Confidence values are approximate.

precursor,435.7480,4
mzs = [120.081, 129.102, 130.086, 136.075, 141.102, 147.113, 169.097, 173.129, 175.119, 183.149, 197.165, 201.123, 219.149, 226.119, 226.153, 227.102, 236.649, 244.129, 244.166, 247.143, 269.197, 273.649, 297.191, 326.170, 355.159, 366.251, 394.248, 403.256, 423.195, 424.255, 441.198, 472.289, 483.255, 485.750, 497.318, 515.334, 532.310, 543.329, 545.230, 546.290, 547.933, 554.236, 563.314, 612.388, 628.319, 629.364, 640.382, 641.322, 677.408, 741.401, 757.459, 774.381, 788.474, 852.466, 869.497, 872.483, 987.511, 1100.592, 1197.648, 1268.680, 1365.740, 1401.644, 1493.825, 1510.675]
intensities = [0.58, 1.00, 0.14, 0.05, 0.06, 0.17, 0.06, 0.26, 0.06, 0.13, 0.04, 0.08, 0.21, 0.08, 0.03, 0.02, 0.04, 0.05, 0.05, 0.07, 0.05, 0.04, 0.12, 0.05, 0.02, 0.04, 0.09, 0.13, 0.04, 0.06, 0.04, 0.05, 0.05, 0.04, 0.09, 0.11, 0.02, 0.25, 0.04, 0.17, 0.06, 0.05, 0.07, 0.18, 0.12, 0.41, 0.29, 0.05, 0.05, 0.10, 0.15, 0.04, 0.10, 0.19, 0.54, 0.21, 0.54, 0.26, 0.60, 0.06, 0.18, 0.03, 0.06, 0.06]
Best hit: FVKPAPIDDKPEQKK - 99%
Calculated monoisotopic mass: 1738.9618 Da
Error: +0.6 ppm
Backbone bonds with an ion: 11 of 14
Protein match: serine--tRNA ligase (NEMVEDRAFT_v1g239510, A7RN37)
Residues: 466-480
Taxon: Nematostella vectensis
Observed mass: 1738.963 Da
Annotated peaks: imm. F 120.081, y1-H2O 129.102, y1-NH3 130.086, int(PA-CO) 141.102, y1 147.113, int(PA) 169.097, a2 219.149, int(KP) 226.153, int(PE) 227.102, b4^2 236.649, int(DK) 244.129, b2 247.143, int(KPA) 297.191, int(PID) 326.170, int(PEQ) 355.159, int(PIDD) 441.198, b4 472.289, b9-H2O^2 483.255, y8-NH3^2 485.750, a5 515.334, y4 532.310, b5 543.329, a6 612.388, y5 629.364, b6 640.382, y6 757.459, y7 872.483, y8 987.511, y9 1100.592, y10 1197.648, y11 1268.680, y12 1365.740, y13 1493.825

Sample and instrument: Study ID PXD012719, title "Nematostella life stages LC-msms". Organism of origin: Nematostella vectensis. The digest was prepared with trypsin. Data acquired on Q Exactive. Peaks come from MaxQuant's processed lists, in which most multiply charged fragments are given as 1+.